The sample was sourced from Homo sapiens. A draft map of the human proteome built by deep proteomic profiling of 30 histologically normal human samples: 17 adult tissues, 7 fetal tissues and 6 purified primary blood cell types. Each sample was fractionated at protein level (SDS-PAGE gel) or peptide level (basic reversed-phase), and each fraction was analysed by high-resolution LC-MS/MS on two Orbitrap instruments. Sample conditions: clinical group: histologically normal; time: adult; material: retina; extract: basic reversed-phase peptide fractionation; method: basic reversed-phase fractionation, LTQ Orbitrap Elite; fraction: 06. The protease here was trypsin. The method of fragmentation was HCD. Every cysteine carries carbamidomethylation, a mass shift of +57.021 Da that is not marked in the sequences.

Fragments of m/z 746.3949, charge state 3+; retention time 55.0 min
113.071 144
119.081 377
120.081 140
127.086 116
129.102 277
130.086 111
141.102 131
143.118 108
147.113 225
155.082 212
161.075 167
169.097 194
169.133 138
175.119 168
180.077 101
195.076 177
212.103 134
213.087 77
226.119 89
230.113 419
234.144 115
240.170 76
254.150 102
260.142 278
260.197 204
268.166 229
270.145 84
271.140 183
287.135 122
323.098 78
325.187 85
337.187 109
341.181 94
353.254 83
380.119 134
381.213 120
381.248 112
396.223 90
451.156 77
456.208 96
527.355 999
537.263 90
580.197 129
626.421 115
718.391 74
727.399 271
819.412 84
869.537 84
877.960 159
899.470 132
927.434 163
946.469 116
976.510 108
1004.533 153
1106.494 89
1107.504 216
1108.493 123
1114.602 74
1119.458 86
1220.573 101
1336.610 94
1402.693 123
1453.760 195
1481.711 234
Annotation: 129.102 [y1-H2O]; 130.086 [y1-NH3]; 147.113 [y1]; 212.103 [b2-H2O]; 213.087 [b2-NH3]; 230.113 [b2]; 254.150 [internal-GPV]; 260.197 [y2]; 268.166 [internal-PVA]; 287.135 [b3]; 325.187 [internal-GPVA]; 341.181 [internal-PDK]; 381.248 [internal-PGLL]; 456.208 [internal-PDKD]; 527.355 [y5]; 537.263 [b6-NH3]; 626.421 [y6]; 718.391 [y14-H2O(2+)]; 727.399 [y14(2+)]; 869.537 [y9]; 877.960 [y17(2+)]; 1004.533 [y20(2+)]
Proposed sequence: TQGPVATEPDKDQ[Deamidated]GSVVPGLLK [good, 90%]
Molecular formula: C97H161N25O35
Monoisotopic mass: 2236.1587 Da
Mass error: +1.9 ppm
Explained intensity: 42%
Backbone bonds with an ion: 9 of 21
From protein: Microtubule-associated protein 6 (MAP6, Q96JE9)
Observed mass: 2236.163 Da
Order not shown by the fragments: T1-Q2, P4-V5, A6-E8, P9-Q13, G14-V16, P18-L20